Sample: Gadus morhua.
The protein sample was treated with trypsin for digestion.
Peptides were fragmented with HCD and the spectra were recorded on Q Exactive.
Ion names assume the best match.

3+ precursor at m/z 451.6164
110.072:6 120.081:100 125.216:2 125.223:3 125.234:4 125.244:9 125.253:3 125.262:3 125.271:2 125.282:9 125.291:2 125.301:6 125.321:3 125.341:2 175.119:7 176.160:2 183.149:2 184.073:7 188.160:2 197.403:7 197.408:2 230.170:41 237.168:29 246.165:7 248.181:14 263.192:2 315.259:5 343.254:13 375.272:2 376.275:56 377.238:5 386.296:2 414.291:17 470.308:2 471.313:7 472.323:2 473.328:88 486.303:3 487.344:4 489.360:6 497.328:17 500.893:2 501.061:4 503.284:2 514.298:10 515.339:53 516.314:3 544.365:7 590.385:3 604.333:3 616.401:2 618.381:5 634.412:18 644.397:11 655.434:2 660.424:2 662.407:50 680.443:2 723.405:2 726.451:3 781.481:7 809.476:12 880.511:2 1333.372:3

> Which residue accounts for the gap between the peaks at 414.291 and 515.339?
The two peaks differ by 101.048; this matches threonine (T), residue mass 101.048.

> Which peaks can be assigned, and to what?
376.275,y(1)
473.328,y(2)
237.168,y(2)^2+
544.365,y(3)
343.254,b(1)
414.291,b(2)
515.339,b(3)
662.407,b(4)
809.476,b(5)
880.511,b(6)
497.328,b(3)-18
644.397,b(4)-18
315.259,a(1)
386.296,a(2)
487.344,a(3)
634.412,a(4)
781.481,a(5)
120.081,immonium F
230.170,cleaved tag

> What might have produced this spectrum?
[TMT6plex]-LATFFAPK[TMT6plex] (0.99)

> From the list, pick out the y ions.
y1, y2 and y3.

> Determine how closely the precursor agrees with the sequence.
+0.3 ppm, based on a calculated m/z of 451.6163.

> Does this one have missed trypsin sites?
Missed cleavages: none.

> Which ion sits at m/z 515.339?
m/z 515.339 represents b(3), namely the first 3 residues (LAT), charge 1+.